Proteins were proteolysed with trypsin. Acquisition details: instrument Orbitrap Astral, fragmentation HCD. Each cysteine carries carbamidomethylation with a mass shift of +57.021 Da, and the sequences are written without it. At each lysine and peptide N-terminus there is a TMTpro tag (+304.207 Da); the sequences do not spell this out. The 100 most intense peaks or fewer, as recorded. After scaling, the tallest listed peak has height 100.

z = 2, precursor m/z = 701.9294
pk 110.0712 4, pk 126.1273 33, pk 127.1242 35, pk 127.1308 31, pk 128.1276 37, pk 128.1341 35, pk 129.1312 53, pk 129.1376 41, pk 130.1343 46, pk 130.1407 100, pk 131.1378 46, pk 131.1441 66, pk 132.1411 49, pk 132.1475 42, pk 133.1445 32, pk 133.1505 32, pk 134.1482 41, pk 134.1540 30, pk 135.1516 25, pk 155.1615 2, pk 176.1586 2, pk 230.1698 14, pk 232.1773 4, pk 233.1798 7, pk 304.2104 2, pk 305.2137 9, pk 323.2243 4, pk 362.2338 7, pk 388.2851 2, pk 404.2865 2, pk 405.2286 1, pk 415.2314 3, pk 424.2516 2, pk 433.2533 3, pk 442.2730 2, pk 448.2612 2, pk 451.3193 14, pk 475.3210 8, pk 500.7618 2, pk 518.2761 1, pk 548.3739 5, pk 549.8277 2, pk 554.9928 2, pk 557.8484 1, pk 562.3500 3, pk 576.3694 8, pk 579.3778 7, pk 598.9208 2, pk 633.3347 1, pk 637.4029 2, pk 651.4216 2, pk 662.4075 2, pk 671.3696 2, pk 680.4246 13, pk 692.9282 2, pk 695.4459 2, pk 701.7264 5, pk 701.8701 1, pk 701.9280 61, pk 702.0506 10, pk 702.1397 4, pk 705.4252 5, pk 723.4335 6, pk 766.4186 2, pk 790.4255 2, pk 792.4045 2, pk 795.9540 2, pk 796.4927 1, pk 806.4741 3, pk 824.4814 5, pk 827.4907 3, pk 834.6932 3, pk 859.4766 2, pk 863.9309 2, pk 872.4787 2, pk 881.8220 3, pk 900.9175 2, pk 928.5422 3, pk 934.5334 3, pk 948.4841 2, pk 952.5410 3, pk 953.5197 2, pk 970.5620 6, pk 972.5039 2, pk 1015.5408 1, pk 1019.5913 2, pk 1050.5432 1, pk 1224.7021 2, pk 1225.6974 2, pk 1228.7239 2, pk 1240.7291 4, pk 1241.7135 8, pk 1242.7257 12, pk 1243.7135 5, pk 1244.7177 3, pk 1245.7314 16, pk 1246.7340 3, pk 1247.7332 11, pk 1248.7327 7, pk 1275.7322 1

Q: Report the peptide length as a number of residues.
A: It contains 7 residues.

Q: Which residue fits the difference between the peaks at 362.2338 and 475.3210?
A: Peak-to-peak difference 113.0872; matches leucine or isoleucine (L/I), residue mass 113.0841.

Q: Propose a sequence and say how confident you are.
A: GLTFTQK
P(correct): 99%

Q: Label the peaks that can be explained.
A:
tag reporter	126.1273
tag reporter	127.1242
tag reporter	127.1308
tag reporter	128.1276
tag reporter	128.1341
tag reporter	129.1312
tag reporter	129.1376
tag reporter	130.1343
tag reporter	130.1407
tag reporter	131.1378
tag reporter	131.1441
tag reporter	132.1411
tag reporter	132.1475
tag reporter	133.1445
tag reporter	133.1505
tag reporter	134.1482
tag reporter	134.1540
tag reporter	135.1516
intact tag	305.2137
b1	362.2338
y1	451.3193
b2	475.3210
a3	548.3739
y2-NH3	562.3500
b3	576.3694
y2	579.3778
y3-H2O	662.4075
y3	680.4246
parent-H2O++	692.9282
parent++	701.9280
b4-H2O	705.4252
b4	723.4335
a5	796.4927
b5-H2O	806.4741
b5	824.4814
y4	827.4907
y5	928.5422
b6-H2O	934.5334
b6	952.5410

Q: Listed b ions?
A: b1, b2, b3, b4, b5 and b6.

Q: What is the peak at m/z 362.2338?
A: m/z 362.2338: b1, the first residue (G), charge 1+.

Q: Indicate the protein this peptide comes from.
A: Non-selective voltage-gated ion channel VDAC3 (VDAC3, Q9Y277), residues 68 to 74.

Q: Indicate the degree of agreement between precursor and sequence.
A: With a calculated m/z of 701.9311, the error comes to -2.5 ppm.